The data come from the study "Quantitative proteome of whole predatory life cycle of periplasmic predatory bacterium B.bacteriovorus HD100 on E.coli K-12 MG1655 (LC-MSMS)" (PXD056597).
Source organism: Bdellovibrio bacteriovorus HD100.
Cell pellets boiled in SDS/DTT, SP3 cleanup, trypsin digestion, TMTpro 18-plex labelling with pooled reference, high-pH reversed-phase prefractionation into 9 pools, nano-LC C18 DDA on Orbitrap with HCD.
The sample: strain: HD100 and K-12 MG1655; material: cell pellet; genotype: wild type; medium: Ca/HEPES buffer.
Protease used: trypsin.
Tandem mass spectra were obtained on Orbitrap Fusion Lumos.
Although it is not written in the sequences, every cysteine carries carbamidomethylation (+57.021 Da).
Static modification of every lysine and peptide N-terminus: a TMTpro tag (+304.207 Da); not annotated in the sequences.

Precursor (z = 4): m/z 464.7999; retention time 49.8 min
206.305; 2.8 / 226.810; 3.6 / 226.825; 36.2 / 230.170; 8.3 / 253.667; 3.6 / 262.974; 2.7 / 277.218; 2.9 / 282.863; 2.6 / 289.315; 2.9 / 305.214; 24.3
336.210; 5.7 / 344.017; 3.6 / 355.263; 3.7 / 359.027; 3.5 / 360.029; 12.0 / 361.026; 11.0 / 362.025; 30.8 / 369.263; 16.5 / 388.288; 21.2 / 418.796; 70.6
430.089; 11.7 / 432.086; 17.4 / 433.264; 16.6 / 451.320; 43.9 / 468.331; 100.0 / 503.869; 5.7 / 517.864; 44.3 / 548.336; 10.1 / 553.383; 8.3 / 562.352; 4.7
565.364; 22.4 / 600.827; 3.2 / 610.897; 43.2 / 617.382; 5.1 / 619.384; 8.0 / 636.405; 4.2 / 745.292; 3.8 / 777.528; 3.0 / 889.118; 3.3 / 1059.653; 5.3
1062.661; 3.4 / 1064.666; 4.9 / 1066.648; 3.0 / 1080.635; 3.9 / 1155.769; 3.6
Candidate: KVVVADANK [secure]
Modified residues: only the fixed ones
Calculated mass: 1855.1713 Da
Error: -0.4 ppm
Share of listed intensity explained: 59%
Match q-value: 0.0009
Residues whose order the peaks leave open: none
Fragment ions:
m/z 305.214: tag ion
m/z 369.263: b1^2
m/z 418.796: b2^2
m/z 451.320: y1
m/z 468.331: b3^2
m/z 517.864: b4^2
m/z 548.336: y2-17
m/z 553.383: b5^2
m/z 565.364: y2
m/z 610.897: b6^2
m/z 636.405: y3